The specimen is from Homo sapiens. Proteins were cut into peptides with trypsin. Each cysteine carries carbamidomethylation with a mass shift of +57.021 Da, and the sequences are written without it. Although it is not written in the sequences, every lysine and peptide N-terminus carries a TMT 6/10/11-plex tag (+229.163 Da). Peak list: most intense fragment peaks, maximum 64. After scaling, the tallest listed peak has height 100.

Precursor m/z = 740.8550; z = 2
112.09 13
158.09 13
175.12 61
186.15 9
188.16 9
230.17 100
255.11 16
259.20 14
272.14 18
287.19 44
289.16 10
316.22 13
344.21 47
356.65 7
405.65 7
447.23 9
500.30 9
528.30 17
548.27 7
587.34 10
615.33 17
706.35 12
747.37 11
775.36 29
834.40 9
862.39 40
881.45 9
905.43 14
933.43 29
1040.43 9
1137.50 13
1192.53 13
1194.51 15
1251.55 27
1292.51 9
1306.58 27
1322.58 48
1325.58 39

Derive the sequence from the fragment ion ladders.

The neutral mass is 1479.695 Da for the 2+ precursor at m/z 740.8550.

From a start of water plus a proton (19.018), the y ions read from the C-terminal end:
y1 175.12: +156.10 = R
y2 289.16: +114.04 = N
y4 447.23: +158.07 = a gap that may be A + S, or G + T (this step gives no order)
y5 548.27: +101.04 = T
y7 706.35: +158.08 = a gap that may be A + S, or G + T (this step gives no order)
y? 1040.43: +334.08 = an unassigned stretch
y? 1194.51: +154.08 = a gap that may be G + P (this step gives no order)
From the last y ion up to MH+: 286.19 = G with the terminal +229.16

b series, N-terminal end first, starting from the mass of a proton (1.007):
b1 287.19: +286.18 = G with the terminal +229.16
b2 344.21: +57.02 = G
b4 528.30: +184.09 = a gap that may be P + S (this step gives no order)
b5 615.33: +87.03 = S
b6 775.36: +160.03 = C(+57.02)
b7 862.39: +87.03 = S
b8 933.43: +71.04 = A
b? 1192.53: +259.10 = a gap that may be C(+57.02) + V, or M + Q (this step gives no order)
b? 1306.58: +114.05 = N
Whole peptide (MH+, less water) minus the last b ion: 156.11 = R

Across the two ladders, b 344.21 to the complement of y 1040.43: 97.07 = P
Across the two ladders, b 528.30 to the complement of y 1040.43: 87.02 = S

Partial sequence: GGPSSCSAT{158.07}NR.

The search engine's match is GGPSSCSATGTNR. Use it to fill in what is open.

158.07 Da is GT, whose residues add up to 158.069.
Peptide mass: 1479.694 Da (calculated).

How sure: 99%
What each peak is: intact tag = 230.17, y1 = 175.12, b2 = 344.21, b1 = 287.19, b7 = 862.39, b6 = 775.36, b8 = 933.43, b12 = 1306.58, y2-17 = 272.14, b4 = 528.30, b5 = 615.33, y12 = 1194.51, a8 = 905.43, a1 = 259.20, y1-17 = 158.09, y11 = 1137.50, imm(R-17) = 112.09, b11 = 1192.53, a2 = 316.22, y7 = 706.35, y2 = 289.16, a5 = 587.34, y10 = 1040.43, y4 = 447.23, a7 = 834.40, y5 = 548.27